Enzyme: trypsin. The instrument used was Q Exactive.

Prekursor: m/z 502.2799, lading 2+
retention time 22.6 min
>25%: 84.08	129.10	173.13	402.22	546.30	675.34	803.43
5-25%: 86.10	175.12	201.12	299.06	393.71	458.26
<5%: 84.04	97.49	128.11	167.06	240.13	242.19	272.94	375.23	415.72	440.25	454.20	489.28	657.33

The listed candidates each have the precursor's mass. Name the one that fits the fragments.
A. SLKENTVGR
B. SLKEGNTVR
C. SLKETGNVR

The answer is B, SLKEGNTVR. Matched b and y ions per candidate: 7 for A, 9 for B and 7 for C.

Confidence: confident
Peak labels:
84.04: imm E-H2O
84.08: imm K-NH3
86.10: imm L/I
173.13: a2
175.12: y1
201.12: b2
242.19: int(LK)
375.23: y3
393.71: y7-NH3++
402.22: y7++
440.25: b4-H2O
458.26: b4
489.28: y4
546.30: y5
657.33: y6-H2O
675.34: y6
803.43: y7